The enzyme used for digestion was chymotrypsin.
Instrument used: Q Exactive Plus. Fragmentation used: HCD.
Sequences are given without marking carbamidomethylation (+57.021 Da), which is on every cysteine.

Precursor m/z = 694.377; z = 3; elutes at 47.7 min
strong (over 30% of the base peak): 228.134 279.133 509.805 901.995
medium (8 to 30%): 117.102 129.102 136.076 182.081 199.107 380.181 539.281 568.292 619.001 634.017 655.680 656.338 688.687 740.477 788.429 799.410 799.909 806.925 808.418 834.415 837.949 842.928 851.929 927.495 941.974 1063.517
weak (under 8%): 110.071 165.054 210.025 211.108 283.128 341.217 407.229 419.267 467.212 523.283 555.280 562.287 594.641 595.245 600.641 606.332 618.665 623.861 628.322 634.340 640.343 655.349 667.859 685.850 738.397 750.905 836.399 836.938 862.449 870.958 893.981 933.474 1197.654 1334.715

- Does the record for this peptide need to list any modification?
  No, none to report.

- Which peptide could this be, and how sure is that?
  VQLQHNDIDKRVEVKPY
Estimated probability: 99%
Could also be: n/a

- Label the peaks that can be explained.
  182.081 is y1, 279.133 is y2, 407.229 is y3, 509.805 is y8²⁺, 623.861 is y10²⁺, 738.397 is y12²⁺, 806.925 is y13²⁺, 870.958 is y14²⁺, 927.495 is y15²⁺, 618.665 is y15³⁺, 228.134 is b2, 341.217 is b3, 606.332 is b5, 1063.517 is b9, 837.949 is b14²⁺, 901.995 is b15²⁺, 862.449 is y14-NH3²⁺, 211.108 is b2-NH3, 110.071 is imm(H), 136.076 is imm(Y), 619.001 is y15³⁺+i